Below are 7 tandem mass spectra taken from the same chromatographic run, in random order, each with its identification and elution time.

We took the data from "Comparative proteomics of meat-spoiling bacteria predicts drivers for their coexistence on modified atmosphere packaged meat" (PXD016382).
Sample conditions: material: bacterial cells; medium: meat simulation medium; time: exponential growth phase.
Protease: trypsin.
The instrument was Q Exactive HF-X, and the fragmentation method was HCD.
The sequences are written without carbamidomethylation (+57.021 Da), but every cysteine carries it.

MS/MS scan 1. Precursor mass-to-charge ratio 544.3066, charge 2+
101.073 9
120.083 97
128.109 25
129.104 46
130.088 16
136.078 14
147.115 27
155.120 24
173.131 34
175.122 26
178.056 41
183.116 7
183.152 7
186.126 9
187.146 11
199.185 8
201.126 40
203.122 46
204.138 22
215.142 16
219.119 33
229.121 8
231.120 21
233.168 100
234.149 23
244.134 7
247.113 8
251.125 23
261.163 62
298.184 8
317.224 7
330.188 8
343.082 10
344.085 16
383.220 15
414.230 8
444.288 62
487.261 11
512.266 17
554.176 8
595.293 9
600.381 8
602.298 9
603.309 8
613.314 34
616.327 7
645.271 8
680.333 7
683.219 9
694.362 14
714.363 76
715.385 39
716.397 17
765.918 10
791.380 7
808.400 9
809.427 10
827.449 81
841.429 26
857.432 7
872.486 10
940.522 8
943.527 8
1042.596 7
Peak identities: y1 at 175.122; y3 at 383.220; y4 at 512.266; y5 at 613.314; y6 at 714.363; y7 at 827.449; y7^2 at 414.230; b2 at 261.163; a2 at 233.168; imm(F) at 120.083
Sequence: FLLTTEAHR 0.99
Elution time: 37.8 minutes

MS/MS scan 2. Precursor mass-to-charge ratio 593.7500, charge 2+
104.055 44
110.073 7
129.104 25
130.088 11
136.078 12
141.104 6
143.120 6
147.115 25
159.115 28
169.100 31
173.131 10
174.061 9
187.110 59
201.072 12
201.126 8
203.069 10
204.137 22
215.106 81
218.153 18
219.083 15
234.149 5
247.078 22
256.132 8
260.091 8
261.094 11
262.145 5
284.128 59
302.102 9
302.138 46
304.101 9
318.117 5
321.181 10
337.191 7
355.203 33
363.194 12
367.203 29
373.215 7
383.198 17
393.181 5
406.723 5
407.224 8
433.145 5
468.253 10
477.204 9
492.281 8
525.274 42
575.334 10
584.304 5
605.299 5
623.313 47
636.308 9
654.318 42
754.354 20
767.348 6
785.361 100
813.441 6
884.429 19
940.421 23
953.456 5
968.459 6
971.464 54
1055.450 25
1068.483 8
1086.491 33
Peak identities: y1 at 147.115; y2 at 262.145; y3 at 363.194; y5 at 623.313; y6 at 754.354; y8 at 940.421; y9 at 1055.450; b2 at 247.078; b3 at 304.101; b4 at 433.145; y1-H2O at 129.104; y1-NH3 at 130.088; y5-H2O at 605.299; a2 at 219.083; internal-DGE at 302.102; internal-GEM at 318.117; internal-PYTD at 477.204; imm(M) at 104.055; imm(Y) at 136.078
Sequence: MDGEMPYTDK 0.99
Likely co-fragmented peptide: VDSVMEGTYGK (2+), giving y2 at 204.137; b2 at 215.106; b3 at 302.138; y3 at 367.203; y4 at 468.253; y5 at 525.274; y6 at 654.318; y7 at 785.361; y8 at 884.429; y9 at 971.464; y10 at 1086.491
Elution time: 34.4 minutes

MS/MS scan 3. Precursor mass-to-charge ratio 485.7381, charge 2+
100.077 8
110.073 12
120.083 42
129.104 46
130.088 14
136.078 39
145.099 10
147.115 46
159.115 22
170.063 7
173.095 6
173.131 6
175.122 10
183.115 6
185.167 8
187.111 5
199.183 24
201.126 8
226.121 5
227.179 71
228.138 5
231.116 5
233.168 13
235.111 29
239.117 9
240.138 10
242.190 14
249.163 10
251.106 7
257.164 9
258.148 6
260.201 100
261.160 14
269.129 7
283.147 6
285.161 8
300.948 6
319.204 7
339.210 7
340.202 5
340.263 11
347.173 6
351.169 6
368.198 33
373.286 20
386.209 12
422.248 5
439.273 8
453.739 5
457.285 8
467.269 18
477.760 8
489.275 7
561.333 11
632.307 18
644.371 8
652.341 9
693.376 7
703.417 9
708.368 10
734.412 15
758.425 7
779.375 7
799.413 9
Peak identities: y1 at 147.115; y3 at 319.204; y5 at 561.333; y6 at 708.368; y1-NH3 at 130.088; y2-NH3 at 201.126; a2 at 235.111; imm(F) at 120.083
Sequence: DFM(ox)LETAK 0.98
Elution time: 39.2 minutes

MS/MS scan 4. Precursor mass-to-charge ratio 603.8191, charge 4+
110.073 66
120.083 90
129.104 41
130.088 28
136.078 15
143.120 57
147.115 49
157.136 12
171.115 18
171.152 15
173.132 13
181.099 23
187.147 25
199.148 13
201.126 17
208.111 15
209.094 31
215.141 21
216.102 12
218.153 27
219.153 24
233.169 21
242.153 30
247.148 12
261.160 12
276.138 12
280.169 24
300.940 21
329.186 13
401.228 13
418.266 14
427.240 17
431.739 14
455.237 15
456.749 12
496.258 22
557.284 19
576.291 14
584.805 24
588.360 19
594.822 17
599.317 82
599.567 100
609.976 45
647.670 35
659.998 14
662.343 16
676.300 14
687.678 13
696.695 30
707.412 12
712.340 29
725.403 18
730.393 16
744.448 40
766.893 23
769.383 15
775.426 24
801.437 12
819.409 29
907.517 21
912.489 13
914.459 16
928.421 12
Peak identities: y1 at 147.115; y2 at 218.153; y4 at 418.266; y6 at 662.343; y7 at 775.426; y8 at 912.489; y8^2 at 456.749; y13^2 at 766.893; y14^3 at 557.284; y15^3 at 576.291; y16^2 at 914.459; y16^3 at 609.976; y17^3 at 647.670; y18^3 at 696.695; b14^2 at 819.409; y1-H2O at 129.104; y1-NH3 at 130.088; y2-NH3 at 201.126; b2-H2O at 208.111; b2-NH3 at 209.094; b4-NH3 at 455.237; b7-H2O at 725.403; b8-H2O^2 at 431.739; b9-H2O^2 at 496.258; precursor-H2O^4 at 599.317; precursor-NH3^4 at 599.567; internal-VA-CO at 143.120; internal-VA at 171.115; internal-IT-CO at 187.147; internal-IT at 215.141; internal-QS at 216.102; internal-VF-CO at 219.153; internal-FI-CO at 233.169; internal-IQ at 242.153; internal-VF at 247.148; internal-FI at 261.160; internal-IQS at 329.186; imm(H) at 110.073; imm(F) at 120.083; imm(Y) at 136.078
Sequence: QPVFITGHEIQSYHLEDTVAK 0.99
Elution time: 46.3 minutes

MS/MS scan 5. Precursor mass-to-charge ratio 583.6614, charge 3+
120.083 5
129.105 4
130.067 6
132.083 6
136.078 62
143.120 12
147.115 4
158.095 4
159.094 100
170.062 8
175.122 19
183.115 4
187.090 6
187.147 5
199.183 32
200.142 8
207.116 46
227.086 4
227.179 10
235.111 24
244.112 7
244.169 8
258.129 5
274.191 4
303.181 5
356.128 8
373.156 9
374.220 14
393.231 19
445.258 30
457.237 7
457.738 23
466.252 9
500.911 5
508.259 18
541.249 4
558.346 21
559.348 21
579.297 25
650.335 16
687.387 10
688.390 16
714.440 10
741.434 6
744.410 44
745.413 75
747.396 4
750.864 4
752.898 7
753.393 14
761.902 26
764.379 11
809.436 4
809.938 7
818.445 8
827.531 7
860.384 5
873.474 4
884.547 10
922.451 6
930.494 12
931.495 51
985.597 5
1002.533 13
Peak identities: y1 at 175.122; y3 at 393.231; y4 at 508.259; y5 at 579.297; y6 at 650.335; y7 at 764.379; y9 at 922.451; y14^2 at 761.902; y15^2 at 818.445; b2 at 227.179; b6 at 714.440; b7 at 827.531; b8 at 884.547; b9 at 985.597; y1-NH3 at 158.095; y14-H2O^2 at 752.898; y14-NH3^2 at 753.393; y15-H2O^2 at 809.436; y15-NH3^2 at 809.938; a2 at 199.183; imm(F) at 120.083; imm(Y) at 136.078
Sequence: IIARPYLGTNAADFAR 0.99
Likely co-fragmented peptide: YAWGEIAAQR (2+), giving b2 at 235.111; y2 at 303.181; y3 at 374.220; y4 at 445.258; y5 at 558.346; y6 at 687.387; y7 at 744.410; y8 at 930.494
Elution time: 44.4 minutes

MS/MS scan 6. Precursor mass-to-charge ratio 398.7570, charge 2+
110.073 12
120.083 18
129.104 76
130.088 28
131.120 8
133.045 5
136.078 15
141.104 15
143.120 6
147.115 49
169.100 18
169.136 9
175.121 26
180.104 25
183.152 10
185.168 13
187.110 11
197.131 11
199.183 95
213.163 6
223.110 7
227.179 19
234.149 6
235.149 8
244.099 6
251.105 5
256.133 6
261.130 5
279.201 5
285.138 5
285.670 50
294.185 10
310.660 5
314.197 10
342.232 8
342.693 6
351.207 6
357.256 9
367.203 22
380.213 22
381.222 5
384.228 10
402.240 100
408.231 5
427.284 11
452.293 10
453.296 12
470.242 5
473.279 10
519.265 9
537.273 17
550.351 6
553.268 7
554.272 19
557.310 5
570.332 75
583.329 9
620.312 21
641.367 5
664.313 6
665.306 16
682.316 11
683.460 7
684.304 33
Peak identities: y1 at 147.115; y4 at 402.240; y5 at 473.279; y6 at 570.332; y6^2 at 285.670; b2 at 227.179; y1-H2O at 129.104; y1-NH3 at 130.088; y4-H2O at 384.228; a2 at 199.183; internal-PGT at 256.133
Sequence: LIPAPGTK 0.95
Elution time: 31.7 minutes

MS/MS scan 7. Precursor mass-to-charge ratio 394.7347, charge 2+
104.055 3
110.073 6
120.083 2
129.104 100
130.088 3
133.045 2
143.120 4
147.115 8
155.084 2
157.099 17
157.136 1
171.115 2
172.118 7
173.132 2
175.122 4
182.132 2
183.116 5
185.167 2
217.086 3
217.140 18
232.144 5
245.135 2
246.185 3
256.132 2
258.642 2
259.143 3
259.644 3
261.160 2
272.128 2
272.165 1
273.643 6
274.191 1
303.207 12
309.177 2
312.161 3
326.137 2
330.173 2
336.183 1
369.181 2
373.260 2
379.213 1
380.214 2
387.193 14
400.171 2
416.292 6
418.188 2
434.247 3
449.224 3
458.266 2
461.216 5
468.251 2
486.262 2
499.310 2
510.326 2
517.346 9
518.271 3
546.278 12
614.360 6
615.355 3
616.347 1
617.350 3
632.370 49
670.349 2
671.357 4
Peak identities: y1 at 147.115; y2 at 246.185; y3 at 303.207; y4 at 416.292; y5 at 517.346; y6 at 632.370; b2 at 157.099; b3 at 272.128; b5 at 486.262; y1-NH3 at 130.088; y6-H2O at 614.360; b5-H2O at 468.251; a2 at 129.104; a5 at 458.266; internal-LG-CO at 143.120; internal-LG at 171.115; internal-DT at 217.086; internal-TLG at 272.165; internal-DTL-H2O at 312.161; internal-DTL at 330.173; internal-DTLG at 387.193
Sequence: GVDTLGVK 0.99
Elution time: 33.5 minutes